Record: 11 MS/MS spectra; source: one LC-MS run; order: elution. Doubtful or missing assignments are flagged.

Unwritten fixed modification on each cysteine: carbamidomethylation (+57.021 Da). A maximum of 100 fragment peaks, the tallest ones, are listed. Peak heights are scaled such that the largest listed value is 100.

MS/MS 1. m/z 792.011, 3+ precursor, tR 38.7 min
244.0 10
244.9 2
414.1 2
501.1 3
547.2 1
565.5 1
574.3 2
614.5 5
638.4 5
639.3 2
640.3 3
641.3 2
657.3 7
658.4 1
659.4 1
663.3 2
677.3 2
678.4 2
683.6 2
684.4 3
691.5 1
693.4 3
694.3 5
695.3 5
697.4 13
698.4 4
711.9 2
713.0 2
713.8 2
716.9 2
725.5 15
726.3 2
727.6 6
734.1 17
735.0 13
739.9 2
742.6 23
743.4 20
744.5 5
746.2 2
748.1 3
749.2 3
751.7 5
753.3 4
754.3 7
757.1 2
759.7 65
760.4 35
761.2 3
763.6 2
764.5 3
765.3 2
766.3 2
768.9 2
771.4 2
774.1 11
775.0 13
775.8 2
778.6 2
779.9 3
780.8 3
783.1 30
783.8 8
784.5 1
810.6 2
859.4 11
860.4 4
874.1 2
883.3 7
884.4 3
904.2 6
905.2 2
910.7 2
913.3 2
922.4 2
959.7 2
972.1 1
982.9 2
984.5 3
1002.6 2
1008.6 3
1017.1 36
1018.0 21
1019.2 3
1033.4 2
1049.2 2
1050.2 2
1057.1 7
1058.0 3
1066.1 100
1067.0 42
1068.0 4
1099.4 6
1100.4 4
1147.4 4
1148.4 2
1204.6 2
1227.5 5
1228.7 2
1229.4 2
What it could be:
#1 GASREPGEEADKPS(ph)PEPGSGDPK: 0.99
Bonds covered: 8 of 22
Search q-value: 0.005
Taxon: Mus musculus
Peak identities:
244.0 y2+
501.1 b5+
657.3 y7+
658.4 y7+ iso1
697.4 b14-H3PO4++
759.7 p-H3PO4+++
859.4 b16++
883.3 y9+
884.4 y9+ iso1
984.5 b10+
1008.6 b20++
1017.1 b21-H3PO4++
1066.1 b21++
1099.4 b11+
1100.4 b11+ iso1
1147.4 y11+
1148.4 y11+ iso1
1227.5 b12+
1228.7 b12+ iso1

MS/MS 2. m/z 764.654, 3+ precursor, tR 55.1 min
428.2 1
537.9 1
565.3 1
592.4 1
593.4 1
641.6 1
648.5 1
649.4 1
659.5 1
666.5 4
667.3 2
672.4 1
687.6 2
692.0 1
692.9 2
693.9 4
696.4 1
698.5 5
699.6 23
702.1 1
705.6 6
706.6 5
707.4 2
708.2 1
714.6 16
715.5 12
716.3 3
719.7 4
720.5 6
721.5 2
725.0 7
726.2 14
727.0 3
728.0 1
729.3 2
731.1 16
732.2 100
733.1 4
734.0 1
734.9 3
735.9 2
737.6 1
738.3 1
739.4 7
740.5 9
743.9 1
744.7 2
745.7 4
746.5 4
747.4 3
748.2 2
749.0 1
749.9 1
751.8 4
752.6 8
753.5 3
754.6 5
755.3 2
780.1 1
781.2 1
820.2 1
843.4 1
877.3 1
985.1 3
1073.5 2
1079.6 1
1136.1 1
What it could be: no reliable match

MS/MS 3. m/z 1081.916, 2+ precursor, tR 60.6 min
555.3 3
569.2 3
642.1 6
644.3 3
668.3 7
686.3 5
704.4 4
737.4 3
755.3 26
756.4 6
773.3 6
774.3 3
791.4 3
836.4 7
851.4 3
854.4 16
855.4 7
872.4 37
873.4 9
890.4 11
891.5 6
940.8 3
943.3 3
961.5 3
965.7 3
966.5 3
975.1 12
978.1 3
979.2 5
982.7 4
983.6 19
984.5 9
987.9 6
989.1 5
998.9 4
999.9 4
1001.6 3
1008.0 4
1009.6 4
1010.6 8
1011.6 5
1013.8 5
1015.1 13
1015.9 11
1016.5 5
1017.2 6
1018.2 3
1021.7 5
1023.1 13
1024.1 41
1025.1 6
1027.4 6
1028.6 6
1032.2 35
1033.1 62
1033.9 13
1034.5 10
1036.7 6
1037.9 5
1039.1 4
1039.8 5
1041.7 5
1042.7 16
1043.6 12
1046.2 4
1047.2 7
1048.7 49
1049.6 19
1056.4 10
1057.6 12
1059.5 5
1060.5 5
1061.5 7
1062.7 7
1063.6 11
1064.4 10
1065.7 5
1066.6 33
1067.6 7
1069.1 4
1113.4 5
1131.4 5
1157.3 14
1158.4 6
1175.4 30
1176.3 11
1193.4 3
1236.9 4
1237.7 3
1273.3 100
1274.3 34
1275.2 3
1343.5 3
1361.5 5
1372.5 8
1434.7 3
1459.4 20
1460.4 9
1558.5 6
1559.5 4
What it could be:
#1 TSSESIVSVPASS(ph)TS(ph)GS(ph)PSR: 0.30
#2 TSSESIVSVPAS(ph)STS(ph)GS(ph)PSR: 0.15
#3 TSSESIVSVPAS(ph)STSGS(ph)PS(ph)R: 0.10
#4 TSSESIVSVPAS(ph)ST(ph)SGS(ph)PSR: 0.10
Peak identities (best match):
686.3 b7-H2O+
704.4 b7+
773.3 b8-H2O+
774.3 b8-H2O+ iso1
791.4 b8+
851.4 y7+
872.4 b9-H2O+
873.4 b9-H2O+ iso1
890.4 b9+
891.5 b9+ iso1
1033.1 p-H3PO4++
1175.4 y11-H3PO4+
1273.3 y11+
1274.3 y11+ iso1
1361.5 y13-H3PO4+
1372.5 y12+
1459.4 y13+
1558.5 y14+
1559.5 y14+ iso1

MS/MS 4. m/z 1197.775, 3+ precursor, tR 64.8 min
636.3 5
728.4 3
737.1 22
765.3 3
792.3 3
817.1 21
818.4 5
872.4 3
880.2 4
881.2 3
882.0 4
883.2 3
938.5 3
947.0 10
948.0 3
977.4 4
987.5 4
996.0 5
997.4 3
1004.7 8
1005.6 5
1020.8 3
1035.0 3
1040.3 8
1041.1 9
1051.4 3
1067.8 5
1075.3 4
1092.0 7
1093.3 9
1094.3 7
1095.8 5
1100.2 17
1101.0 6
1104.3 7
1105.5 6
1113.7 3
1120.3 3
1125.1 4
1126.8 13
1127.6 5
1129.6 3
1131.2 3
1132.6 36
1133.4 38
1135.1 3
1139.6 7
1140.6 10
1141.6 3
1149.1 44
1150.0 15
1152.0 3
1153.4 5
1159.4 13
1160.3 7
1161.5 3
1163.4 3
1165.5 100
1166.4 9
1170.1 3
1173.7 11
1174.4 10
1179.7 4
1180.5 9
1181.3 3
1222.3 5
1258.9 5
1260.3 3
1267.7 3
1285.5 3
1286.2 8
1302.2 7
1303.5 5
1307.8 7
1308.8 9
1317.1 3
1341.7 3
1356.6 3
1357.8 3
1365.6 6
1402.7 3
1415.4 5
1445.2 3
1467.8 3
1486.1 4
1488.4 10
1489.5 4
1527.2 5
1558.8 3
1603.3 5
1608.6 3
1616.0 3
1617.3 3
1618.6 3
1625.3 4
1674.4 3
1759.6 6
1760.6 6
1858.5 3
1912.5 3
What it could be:
#1 VPT(ph)EEEDGS(ph)S(ph)LEADMECPNQRPTESSDVDK: 0.90
Bonds covered: 9 of 29
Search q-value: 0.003
Taxon: Mus musculus
Peak identities:
636.3 b5+
737.1 y13++ or y19+++
765.3 b6+
817.1 y14++
947.0 y16++
977.4 y9+
1040.3 y18++
1100.2 b18-H2O++ or y28-H3PO4+++
1104.3 b9+
1126.8 y28-H2O+++ or y28-NH3+++
1132.6 y28+++
1133.4 y10+
1165.5 p-H3PO4+++
1258.9 b21-H3PO4++
1286.2 b11-H3PO4+
1415.4 b12-H3PO4+
1674.4 b29-H3PO4++

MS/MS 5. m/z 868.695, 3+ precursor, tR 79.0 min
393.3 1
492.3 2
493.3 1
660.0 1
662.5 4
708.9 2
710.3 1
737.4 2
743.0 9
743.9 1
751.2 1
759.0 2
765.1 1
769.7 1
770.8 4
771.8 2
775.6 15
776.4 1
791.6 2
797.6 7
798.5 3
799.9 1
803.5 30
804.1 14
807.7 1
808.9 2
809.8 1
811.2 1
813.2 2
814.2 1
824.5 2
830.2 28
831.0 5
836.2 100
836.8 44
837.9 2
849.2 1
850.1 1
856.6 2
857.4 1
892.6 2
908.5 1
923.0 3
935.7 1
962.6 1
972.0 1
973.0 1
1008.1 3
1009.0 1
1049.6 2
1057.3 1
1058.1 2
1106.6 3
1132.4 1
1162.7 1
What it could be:
#1 S(ph)LPELDRDKS(ph)DS(ph)ETEGLVFAR: 0.95
Bonds covered: 3 of 20
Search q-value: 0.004
Taxon: Mus musculus
Peak identities:
662.5 y6+
775.6 y19+++
791.6 y7+
836.2 p-H3PO4+++
923.0 b15-H3PO4++
1008.1 b17-H3PO4++

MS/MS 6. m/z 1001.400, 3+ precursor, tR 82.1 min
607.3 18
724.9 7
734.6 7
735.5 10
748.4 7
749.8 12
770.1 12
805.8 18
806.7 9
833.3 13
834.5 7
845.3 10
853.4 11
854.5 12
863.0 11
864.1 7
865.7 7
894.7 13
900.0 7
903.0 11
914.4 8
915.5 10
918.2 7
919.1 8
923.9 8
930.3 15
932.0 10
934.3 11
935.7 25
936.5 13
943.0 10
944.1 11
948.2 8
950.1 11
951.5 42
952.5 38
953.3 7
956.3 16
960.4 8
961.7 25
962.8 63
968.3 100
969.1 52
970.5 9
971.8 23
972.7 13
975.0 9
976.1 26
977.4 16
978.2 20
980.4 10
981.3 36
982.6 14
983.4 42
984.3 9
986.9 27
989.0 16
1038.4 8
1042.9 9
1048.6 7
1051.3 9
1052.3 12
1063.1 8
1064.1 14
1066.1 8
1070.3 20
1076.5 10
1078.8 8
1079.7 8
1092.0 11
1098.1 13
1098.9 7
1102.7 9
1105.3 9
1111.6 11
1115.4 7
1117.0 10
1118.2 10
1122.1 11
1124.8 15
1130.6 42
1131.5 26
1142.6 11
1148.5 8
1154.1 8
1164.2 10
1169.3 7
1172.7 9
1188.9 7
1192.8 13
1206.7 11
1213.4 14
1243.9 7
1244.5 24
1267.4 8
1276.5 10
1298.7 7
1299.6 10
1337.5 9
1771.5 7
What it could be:
#1 GYSYFTGSS(ph)PPLS(ph)PSTPSES(ph)PTFSPGK: 0.25
#2 GYSYFTGSS(ph)PPLS(ph)PSTPSESPTFS(ph)PGK: 0.20
#3 GYSYFTGSS(ph)PPLS(ph)PSTPS(ph)ESPTFSPGK: 0.15
Peak identities (best match):
607.3 y11++
748.4 a7+
749.8 y14++
833.3 y15++
845.3 b8-H2O+ or b15++
944.1 b17++
968.3 p-H3PO4+++
986.9 y18++
1052.3 b19++
1070.3 y19++
1115.4 y11-H3PO4+
1142.6 y21++
1213.4 y11+
1337.5 b12+

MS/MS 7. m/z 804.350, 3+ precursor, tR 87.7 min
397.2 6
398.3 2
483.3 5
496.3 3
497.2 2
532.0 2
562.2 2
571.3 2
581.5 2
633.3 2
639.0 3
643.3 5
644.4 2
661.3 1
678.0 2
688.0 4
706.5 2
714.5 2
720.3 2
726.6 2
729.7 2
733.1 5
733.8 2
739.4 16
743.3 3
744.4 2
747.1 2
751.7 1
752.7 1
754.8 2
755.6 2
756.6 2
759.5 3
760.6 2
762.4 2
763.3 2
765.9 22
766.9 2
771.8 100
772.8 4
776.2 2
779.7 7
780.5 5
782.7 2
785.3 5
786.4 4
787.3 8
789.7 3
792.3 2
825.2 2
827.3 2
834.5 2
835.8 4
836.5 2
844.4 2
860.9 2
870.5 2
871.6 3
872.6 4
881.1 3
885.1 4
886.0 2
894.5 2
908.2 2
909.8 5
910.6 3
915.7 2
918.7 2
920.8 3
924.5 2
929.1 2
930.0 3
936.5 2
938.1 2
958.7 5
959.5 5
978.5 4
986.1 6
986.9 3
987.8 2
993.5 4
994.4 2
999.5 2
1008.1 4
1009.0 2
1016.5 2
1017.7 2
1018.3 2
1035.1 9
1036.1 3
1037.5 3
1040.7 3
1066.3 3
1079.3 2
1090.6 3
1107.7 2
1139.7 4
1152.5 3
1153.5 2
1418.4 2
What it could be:
#1 VGSVLDS(ph)RVS(ph)VDS(ph)NLFVYSK: 0.98
Bonds covered: 9 of 19
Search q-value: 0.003
Taxon: Mus musculus
Peak identities:
397.2 y3+
398.3 y3+ iso1
496.3 y4+
532.0 b10-H3PO4++
639.0 b12-H3PO4++
643.3 y5+
644.4 y5+ iso1
688.0 b12++
720.3 b7-H2O+
739.4 y6-NH3+
759.5 y12++
771.8 p-H3PO4+++
885.1 b15++
978.5 y15++
986.1 y16-H3PO4++
993.5 b9+
994.4 b9+ iso1
1008.1 b17++
1035.1 y16++
1037.5 y8+
1040.7 b18-H3PO4++
1152.5 y9+
1418.4 y11+

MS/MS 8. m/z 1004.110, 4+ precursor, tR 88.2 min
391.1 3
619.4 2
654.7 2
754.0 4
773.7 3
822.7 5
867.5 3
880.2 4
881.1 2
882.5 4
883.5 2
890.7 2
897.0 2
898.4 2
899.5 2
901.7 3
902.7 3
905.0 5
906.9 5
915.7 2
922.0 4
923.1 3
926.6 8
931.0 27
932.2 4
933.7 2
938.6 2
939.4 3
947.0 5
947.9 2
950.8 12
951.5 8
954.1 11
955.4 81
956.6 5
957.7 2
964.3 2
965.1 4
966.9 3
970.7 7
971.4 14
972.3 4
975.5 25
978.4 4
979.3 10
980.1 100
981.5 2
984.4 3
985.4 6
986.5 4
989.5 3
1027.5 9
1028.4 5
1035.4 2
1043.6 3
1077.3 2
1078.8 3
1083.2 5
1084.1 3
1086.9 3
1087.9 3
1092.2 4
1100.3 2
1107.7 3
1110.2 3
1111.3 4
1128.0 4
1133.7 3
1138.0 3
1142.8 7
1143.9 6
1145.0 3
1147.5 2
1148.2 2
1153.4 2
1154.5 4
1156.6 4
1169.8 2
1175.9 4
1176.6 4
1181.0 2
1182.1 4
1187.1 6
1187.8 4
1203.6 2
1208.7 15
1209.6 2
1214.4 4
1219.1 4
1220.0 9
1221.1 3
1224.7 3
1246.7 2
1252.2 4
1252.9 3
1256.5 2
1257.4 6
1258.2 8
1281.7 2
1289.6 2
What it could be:
#1 MQNIARDS(ph)ENS(ph)S(ph)EEEFFDAHEGFSDS(ph)DEVFPK: 0.55
#2 MQNIARDS(ph)ENS(ph)S(ph)EEEFFDAHEGFS(ph)DSDEVFPK: 0.30
Taxon: Mus musculus
Peak identities (best match):
391.1 y3+
619.4 y5+
898.4 b8-H3PO4+
954.1 y16++
971.4 b23+++
979.3 b8-NH3+
980.1 p-H3PO4++++
1027.5 y17++ or b9-H3PO4+
1208.7 b29+++ or y29-NH3+++

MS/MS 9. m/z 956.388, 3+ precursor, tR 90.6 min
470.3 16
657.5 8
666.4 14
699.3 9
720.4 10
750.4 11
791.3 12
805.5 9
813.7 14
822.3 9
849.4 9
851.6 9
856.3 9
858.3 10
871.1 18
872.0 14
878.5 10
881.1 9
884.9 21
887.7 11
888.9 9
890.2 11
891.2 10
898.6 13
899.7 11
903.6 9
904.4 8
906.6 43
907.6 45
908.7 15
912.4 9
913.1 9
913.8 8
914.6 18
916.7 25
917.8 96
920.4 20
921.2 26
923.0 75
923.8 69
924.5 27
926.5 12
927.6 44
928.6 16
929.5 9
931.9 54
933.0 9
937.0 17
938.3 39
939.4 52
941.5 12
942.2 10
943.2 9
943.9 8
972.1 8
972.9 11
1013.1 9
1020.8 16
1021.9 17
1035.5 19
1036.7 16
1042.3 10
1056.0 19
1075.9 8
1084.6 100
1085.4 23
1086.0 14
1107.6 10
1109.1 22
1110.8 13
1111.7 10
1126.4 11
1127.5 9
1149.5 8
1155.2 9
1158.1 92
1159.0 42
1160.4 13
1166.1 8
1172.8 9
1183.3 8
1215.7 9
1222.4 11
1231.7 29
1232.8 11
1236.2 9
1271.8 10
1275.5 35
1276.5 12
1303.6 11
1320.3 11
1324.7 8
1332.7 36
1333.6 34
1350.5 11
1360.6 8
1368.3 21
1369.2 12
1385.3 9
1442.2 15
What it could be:
#1 MADSFFGADAILES(ph)PDDFSQHDQDK picked at isotope +1: 0.80
#2 MADSFFGADAILESPDDFS(ph)QHDQ(deam)DK: 0.05
#3 MADSFFGADAILESPDDFS(ph)Q(deam)HDQDK: 0.05
Taxon: Mus musculus
Peak identities (best match):
699.3 b6+
871.1 y14++
927.6 y15++
931.9 b17++
1056.0 y18++
1084.6 y19++
1126.4 b11+
1127.5 b11+ iso1
1158.1 y20++
1231.7 y21++
1275.5 y22++
1332.7 y23++
1360.6 b24++
1368.3 y24++

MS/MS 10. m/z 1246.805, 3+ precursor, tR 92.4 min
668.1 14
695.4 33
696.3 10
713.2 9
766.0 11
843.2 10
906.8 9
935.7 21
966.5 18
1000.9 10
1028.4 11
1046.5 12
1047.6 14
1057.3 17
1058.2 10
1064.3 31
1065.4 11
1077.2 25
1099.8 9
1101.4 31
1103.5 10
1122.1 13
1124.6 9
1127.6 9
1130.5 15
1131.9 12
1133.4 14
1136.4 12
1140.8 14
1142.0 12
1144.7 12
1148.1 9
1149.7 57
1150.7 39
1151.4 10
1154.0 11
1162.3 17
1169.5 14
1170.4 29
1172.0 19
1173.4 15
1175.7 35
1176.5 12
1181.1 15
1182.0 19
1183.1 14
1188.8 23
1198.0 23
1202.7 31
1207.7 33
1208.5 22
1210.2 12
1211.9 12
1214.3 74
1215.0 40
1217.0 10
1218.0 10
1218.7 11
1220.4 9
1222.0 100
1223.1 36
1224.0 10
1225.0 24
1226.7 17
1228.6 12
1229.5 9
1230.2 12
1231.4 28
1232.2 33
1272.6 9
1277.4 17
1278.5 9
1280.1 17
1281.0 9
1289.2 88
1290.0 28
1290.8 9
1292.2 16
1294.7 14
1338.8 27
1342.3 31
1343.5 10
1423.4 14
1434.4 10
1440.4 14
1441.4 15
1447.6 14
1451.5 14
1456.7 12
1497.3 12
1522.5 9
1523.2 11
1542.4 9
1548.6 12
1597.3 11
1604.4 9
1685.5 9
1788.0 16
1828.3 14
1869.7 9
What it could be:
#1 QQES(ph)DDS(ph)LVDYGEGGEGQFNEDGS(ph)FIGQYTVK: 0.75
Peak identities:
668.1 b5+
695.4 y6+
696.3 y6+ iso1
935.7 y16++ or b16++
1064.3 b9-H3PO4+
1065.4 b9-H3PO4+ iso1
1101.4 b19++
1149.7 y21++ or b20-H2O++
1162.3 b9+
1214.3 p-H3PO4+++
1231.4 b22-H3PO4++ or y22++
1277.4 b10+
1278.5 b10+ iso1
1289.2 y23++
1294.7 y11+
1338.8 y24++
1423.4 b11-NH3+ or y12+
1440.4 b11+
1441.4 b11+ iso1
1497.3 b12+
1522.5 b26++
1869.7 y16+ or b16+

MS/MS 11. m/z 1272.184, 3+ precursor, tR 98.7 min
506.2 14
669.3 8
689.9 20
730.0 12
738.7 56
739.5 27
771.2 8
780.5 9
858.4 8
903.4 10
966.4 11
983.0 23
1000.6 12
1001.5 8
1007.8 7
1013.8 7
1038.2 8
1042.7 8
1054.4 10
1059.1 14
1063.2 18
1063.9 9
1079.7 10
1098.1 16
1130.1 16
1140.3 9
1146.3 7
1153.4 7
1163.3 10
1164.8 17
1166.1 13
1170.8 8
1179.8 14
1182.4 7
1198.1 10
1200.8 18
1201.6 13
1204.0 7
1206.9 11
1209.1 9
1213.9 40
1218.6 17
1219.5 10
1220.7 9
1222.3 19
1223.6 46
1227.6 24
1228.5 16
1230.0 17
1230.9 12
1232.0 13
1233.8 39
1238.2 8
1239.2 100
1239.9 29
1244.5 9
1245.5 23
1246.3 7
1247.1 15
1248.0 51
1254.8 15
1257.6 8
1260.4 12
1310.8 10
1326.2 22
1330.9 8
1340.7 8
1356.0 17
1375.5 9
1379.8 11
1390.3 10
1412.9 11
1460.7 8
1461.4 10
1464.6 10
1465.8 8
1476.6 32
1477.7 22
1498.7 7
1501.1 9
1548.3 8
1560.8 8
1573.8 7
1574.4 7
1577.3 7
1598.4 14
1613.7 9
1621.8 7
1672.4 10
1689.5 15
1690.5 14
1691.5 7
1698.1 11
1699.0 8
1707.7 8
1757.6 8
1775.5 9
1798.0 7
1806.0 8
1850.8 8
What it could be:
#1 AEEEECENDGVGGSLLCS(ph)YGTPPDS(ph)PGNLLSFPR picked at isotope +1: 0.45
#2 AEEEECENDGVGGSLLCSYGT(ph)PPDS(ph)PGNLLSFPR picked at isotope +1: 0.25
#3 AEEEECEN(deam)DGVGGSLLCS(ph)YGTPPDS(ph)PGNLLSFPR: 0.10
Taxon: Mus musculus
Peak identities (best match):
506.2 y4+
738.7 y13++
903.4 y8+
983.0 y17++
1000.6 y9+
1001.5 y9+ iso1
1013.8 y18-H3PO4++
1063.2 y18++
1146.3 b10-NH3+
1163.3 b10+
1170.8 y21-H3PO4++
1209.1 b22-H2O++
1227.6 y23-H3PO4++
1239.2 p-H3PO4+++
1244.5 b11-H2O+
1245.5 b11-NH3+
1248.0 y22++
1257.6 b23-H2O++
1326.2 y24++
1379.8 y12+
1476.6 y13+
1477.7 y13+ iso1
1598.4 b29++
1613.7 y29++
1698.1 b31++

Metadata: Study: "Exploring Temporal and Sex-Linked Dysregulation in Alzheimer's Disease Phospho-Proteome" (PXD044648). Derived from Mus musculus. The sample: material: hippocampus; time: 9 months of age; extract: TiO2-enriched phosphopeptides. Proteins were proteolysed with trypsin. Which instrument and fragmentation? LTQ Orbitrap Elite and CID. Low-resolution MS/MS; allow 0.5 m/z on fragment masses.